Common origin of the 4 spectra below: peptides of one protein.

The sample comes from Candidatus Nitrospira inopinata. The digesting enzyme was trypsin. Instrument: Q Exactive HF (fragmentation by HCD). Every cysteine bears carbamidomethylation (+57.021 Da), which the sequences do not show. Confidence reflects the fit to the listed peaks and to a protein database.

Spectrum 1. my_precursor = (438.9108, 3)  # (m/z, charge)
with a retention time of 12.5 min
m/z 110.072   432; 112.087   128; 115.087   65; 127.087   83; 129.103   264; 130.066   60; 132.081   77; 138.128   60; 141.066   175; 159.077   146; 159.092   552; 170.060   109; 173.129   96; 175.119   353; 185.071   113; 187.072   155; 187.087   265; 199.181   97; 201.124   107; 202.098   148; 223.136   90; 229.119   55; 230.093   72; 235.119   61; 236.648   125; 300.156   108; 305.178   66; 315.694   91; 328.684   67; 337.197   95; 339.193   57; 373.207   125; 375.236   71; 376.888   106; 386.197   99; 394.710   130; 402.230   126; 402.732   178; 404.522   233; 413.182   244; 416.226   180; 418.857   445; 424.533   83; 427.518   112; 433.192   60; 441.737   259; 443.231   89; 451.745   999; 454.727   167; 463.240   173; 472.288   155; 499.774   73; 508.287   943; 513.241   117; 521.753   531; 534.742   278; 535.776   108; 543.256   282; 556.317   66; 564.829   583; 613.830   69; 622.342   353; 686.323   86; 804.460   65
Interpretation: ADLLAKEENRR
Probability correct: 0.99
Peak assignments:
- Imm-R-NH3, 112.087
- a2, 159.077
- y1, 175.119
- b2, 187.072
- y3^2, 223.136
- b3, 300.156
- y8^3, 339.193
- y9^3, 376.888
- y6^2, 416.226
- y7-NH3^2, 443.231
- y7^2, 451.745
- y8-NH3^2, 499.774
- y8^2, 508.287
- y9-NH3^2, 556.317
- y9^2, 564.829
- y10-NH3^2, 613.830
- y10^2, 622.342
- y5-NH3, 686.323

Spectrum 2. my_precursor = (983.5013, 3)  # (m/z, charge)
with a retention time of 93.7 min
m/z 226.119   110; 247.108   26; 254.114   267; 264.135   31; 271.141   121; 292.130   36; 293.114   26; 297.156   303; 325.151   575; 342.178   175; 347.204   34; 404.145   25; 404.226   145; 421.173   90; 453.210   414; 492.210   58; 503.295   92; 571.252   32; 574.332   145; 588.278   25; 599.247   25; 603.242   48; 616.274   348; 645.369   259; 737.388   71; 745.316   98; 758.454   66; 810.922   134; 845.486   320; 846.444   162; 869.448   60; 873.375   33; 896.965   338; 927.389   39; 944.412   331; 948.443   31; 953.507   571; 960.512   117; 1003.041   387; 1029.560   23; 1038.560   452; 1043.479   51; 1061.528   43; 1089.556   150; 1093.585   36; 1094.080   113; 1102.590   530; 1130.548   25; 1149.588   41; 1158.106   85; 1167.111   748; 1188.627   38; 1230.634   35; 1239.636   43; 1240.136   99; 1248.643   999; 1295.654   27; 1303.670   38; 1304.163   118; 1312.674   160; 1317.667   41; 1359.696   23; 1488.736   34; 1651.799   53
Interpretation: [-17.0265]-QAAAQYEQAVLTAFREVEDSLAAVGTAR
Probability correct: 0.99
Peak assignments:
- a3, 226.119
- b3, 254.114
- internal-QY-CO, 264.135
- internal-AAQ, 271.141
- internal-QY, 292.130
- internal-YE, 293.114
- a4, 297.156
- b4, 325.151
- internal-AAAQ, 342.178
- y3, 347.204
- y4, 404.226
- internal-QYE, 421.173
- b5, 453.210
- internal-AQYE, 492.210
- y5, 503.295
- y6, 574.332
- a6, 588.278
- b6-NH3, 599.247
- b6, 616.274
- y7, 645.369
- y14^2, 737.388
- b7, 745.316
- y8, 758.454
- y15^2, 810.922
- y9, 845.486
- y16^2, 846.444
- b8, 873.375
- y17^2, 896.965
- b9-NH3, 927.389
- b9, 944.412
- y18^2, 953.507
- y10, 960.512
- y19^2, 1003.041
- y20-H2O^2, 1029.560
- y20^2, 1038.560
- b10, 1043.479
- y11, 1089.556
- y21-H2O^2, 1093.585
- y21-NH3^2, 1094.080
- y21^2, 1102.590
- y22-H2O^2, 1158.106
- y22^2, 1167.111
- y12, 1188.627
- y23-H2O^2, 1239.636
- y23-NH3^2, 1240.136
- y23^2, 1248.643
- y24-H2O^2, 1303.670
- y24-NH3^2, 1304.163
- y24^2, 1312.674
- y13, 1317.667

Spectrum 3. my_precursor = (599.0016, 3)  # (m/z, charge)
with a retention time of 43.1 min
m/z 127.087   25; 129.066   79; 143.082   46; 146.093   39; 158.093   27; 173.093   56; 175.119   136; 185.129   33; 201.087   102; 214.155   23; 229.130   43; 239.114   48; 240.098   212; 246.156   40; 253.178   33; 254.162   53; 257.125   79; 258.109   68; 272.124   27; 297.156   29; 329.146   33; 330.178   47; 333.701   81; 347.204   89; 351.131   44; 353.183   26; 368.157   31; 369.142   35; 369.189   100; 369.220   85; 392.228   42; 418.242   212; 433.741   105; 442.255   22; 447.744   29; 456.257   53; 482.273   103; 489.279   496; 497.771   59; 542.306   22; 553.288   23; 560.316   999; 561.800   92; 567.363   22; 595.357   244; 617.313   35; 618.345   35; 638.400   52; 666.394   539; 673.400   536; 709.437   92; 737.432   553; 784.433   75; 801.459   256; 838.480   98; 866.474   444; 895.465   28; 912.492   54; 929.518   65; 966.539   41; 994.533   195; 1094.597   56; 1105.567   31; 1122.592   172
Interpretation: RPDLLAAEQQLAAATAR
Probability correct: 0.99
Peak assignments:
- internal-AA, 143.082
- y1-NH3, 158.093
- internal-AT, 173.093
- y1, 175.119
- internal-LA, 185.129
- internal-AE, 201.087
- y2-NH3, 229.130
- internal-EQ-H2O, 240.098
- y2, 246.156
- b2, 254.162
- internal-QQ, 257.125
- internal-EQ, 258.109
- internal-AAE, 272.124
- internal-AEQ, 329.146
- y3-NH3, 330.178
- b6^2, 333.701
- y3, 347.204
- b3, 369.189
- b7^2, 369.220
- y8-H2O^2, 392.228
- y4, 418.242
- b8^2, 433.741
- y9-H2O^2, 456.257
- b4, 482.273
- y5, 489.279
- b9^2, 497.771
- y6-H2O, 542.306
- b10-NH3^2, 553.288
- y6, 560.316
- b10^2, 561.800
- a5, 567.363
- b5, 595.357
- b11^2, 618.345
- a6, 638.400
- b6, 666.394
- y7, 673.400
- a7, 709.437
- b7, 737.432
- y8-NH3, 784.433
- y8, 801.459
- a8, 838.480
- b8, 866.474
- y9-NH3, 912.492
- y9, 929.518
- a9, 966.539
- b9, 994.533
- a10, 1094.597
- b10-NH3, 1105.567
- b10, 1122.592

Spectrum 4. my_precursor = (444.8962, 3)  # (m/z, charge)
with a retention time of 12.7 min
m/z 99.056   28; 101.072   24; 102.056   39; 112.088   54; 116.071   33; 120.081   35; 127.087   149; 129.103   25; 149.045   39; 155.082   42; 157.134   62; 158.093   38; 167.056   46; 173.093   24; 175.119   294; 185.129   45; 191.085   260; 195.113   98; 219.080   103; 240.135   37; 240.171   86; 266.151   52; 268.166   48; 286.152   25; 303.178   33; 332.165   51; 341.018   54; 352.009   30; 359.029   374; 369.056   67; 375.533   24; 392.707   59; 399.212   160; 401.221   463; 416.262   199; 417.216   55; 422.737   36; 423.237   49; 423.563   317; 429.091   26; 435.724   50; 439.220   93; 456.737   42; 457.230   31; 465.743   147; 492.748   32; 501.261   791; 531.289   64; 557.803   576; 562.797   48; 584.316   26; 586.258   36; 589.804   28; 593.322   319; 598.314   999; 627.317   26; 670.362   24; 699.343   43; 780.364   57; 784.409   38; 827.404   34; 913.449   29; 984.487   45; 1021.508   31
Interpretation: M[+15.9949]ALAENRDLQR
Probability correct: 0.99
Peak assignments:
- Imm-Q, 101.072
- Imm-E, 102.056
- Imm-R-NH3, 112.088
- b2-CH4SO, 155.082
- internal-AL-CO, 157.134
- y1-NH3, 158.093
- y1, 175.119
- internal-AL, 185.129
- a2, 191.085
- b2, 219.080
- y4^2, 266.151
- b3-CH4SO, 268.166
- y2-NH3, 286.152
- y2, 303.178
- b3, 332.165
- y6-NH3^2, 392.707
- y6^2, 401.221
- y3, 416.262
- p-CH4SO^3, 423.563
- p-NH3^3, 439.220
- y7-H2O^2, 456.737
- y7-NH3^2, 457.230
- y7^2, 465.743
- y8-NH3^2, 492.748
- y8^2, 501.261
- y4, 531.289
- y9^2, 557.803
- y10-H2O^2, 584.316
- y10^2, 593.322
- y5-NH3, 670.362
- y6-NH3, 784.409
- y7-NH3, 913.449
- y8-NH3, 984.487

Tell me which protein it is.
Outer membrane protein OprM (oprM, A0A0S4KS28).

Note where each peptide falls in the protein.
MALAENRDLQR (65-75), ADLLAKEENRR (148-158), RPDLLAAEQQLAAATAR (279-295), QAAAQYEQAVLTAFREVEDSLAAVGTAR (360-387).

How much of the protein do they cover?
The sequence coverage is 67 of 472 residues, equal to 14%.